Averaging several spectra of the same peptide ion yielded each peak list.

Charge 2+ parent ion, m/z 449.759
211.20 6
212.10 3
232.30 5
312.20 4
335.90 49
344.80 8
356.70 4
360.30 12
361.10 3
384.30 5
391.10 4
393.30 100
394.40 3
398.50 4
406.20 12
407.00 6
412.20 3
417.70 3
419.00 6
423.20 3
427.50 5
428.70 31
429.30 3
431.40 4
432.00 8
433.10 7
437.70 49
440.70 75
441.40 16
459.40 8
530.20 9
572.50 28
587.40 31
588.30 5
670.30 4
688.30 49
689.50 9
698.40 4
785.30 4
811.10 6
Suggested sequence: LPTGAVQGR 0.99
Formula: C38H67N13O12; Bond coverage: 7 of 8; Source protein: UPF0098 protein YbcL (ybcL, P77368); Position in protein: 109-117; Organism: Escherichia coli
Interpreted peaks:
* 232.30 = y2
* 360.30 = y3
* 459.40 = y4
* 530.20 = y5
* 587.40 = y6
* 688.30 = y7
* 344.80 = y7++
* 393.30 = y8++
* 211.20 = b2
* 312.20 = b3
* 440.70 = prec-H2O++
* 361.10 = y3 M+1
* 588.30 = y6 M+1

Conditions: Source organism: Escherichia coli. Fragmentation mode: CID. Low-resolution MS/MS; allow 0.5 m/z on fragment masses.